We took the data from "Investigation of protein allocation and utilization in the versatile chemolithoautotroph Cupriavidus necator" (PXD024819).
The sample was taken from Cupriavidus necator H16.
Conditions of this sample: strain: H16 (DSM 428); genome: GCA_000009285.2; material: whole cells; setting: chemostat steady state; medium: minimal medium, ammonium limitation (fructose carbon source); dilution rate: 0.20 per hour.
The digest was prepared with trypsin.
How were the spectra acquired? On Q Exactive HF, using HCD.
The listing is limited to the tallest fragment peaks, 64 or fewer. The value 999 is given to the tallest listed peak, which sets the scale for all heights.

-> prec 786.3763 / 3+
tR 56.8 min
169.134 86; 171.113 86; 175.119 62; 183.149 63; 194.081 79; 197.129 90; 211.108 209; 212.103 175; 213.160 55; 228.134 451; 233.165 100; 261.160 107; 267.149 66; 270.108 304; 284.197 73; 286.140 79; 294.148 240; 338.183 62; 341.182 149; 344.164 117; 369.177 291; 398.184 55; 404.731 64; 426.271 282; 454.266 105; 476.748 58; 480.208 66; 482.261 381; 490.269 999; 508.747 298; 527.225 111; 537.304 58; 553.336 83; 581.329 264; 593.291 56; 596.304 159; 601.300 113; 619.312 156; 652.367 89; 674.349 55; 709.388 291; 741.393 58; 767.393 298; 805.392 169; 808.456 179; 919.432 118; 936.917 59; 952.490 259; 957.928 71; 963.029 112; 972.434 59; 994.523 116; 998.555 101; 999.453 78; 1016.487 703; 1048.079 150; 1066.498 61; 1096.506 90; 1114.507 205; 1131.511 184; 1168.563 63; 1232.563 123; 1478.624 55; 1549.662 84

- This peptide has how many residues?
  It contains 21 residues.

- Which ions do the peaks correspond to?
  * 294.148 = y2
* 490.269 = y4
* 619.312 = y5
* 805.392 = y6
* 919.432 = y7
* 1016.487 = y8
* 508.747 = y8(2+)
* 1131.511 = y9
* 1232.563 = y10
* 1478.624 = y12
* 1549.662 = y13
* 228.134 = b2
* 596.304 = b6
* 709.388 = b7
* 808.456 = b8
* 994.523 = b10
* 426.271 = y4-64
* 601.300 = y5-18
* 741.393 = y6-64
* 952.490 = y8-64
* 999.453 = y8-17
* 476.748 = y8-64(2+)
* 1168.563 = y10-64
* 211.108 = b2-17
* 480.208 = b5-17
* 169.134 = internal PV-28
* 171.113 = internal VA
* 197.129 = internal PV
* 212.103 = internal PN
* 213.160 = internal VL
* 270.108 = internal PGD
* 284.197 = internal LVA
* 286.140 = internal VAD
* 344.164 = internal PVM[Oxidation]
* 369.177 = internal PGDV
* 398.184 = internal PNW
* 482.261 = internal PGDVL
* 527.225 = internal PNWE
* 581.329 = internal PGDVLV

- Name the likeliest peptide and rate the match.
  VQPGDVLVADMTDPNWEPVM[Oxidation]K (99%)

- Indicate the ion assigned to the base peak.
  The peak at m/z 490.269 belongs to y4, i.e. the last 4 residues (PVMK), charge 1+.